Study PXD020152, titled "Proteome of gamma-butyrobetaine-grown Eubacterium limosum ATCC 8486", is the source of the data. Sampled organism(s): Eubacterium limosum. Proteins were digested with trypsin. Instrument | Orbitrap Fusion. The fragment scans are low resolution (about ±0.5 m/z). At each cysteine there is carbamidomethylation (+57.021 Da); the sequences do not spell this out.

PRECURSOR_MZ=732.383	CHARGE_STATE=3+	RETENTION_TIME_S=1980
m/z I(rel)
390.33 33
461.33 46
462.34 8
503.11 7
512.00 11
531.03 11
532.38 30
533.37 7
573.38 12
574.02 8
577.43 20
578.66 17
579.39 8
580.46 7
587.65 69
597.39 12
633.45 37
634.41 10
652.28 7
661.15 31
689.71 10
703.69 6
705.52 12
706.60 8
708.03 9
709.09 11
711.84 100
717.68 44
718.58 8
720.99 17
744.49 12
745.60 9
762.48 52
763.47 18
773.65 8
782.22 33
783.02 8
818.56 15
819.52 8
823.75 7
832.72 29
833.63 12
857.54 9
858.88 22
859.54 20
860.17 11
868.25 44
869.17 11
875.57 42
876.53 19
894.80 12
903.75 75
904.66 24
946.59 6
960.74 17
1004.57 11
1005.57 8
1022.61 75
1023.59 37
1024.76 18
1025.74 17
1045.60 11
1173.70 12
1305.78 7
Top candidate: KEGYVQIQNIFLETAANEK
Reliability: confident
Runners-up: n/a
Elemental formula: C98H155N25O32
Matched intensity: 68%
Species: Eubacterium limosum
Residues the ladder does not order: K1-V5, N17-K19
Explained peaks: [(390.33, "y3"), (461.33, "y4"), (532.38, "y5"), (633.45, "y6"), (762.48, "y7"), (875.57, "y8"), (1022.61, "y9"), (512.00, "y9++"), (689.71, "y12++"), (577.43, "b5"), (705.52, "b6"), (818.56, "b7"), (946.59, "b8"), (531.03, "b9++"), (1173.70, "b10"), (587.65, "b10++"), (661.15, "b11++"), (717.68, "b12++"), (782.22, "b13++"), (832.72, "b14++"), (868.25, "b15++"), (903.75, "b16++"), (744.49, "y7-H2O"), (857.54, "y8-H2O"), (1004.57, "y9-H2O"), (823.75, "b14-H2O++"), (894.80, "b16-H2O++"), (960.74, "b17++ or y17-H2O++"), (462.34, "y4 isotope"), (533.37, "y5 isotope"), (634.41, "y6 isotope"), (763.47, "y7 isotope"), (819.52, "b7 isotope"), (876.53, "y8 isotope"), (1023.59, "y9 isotope")]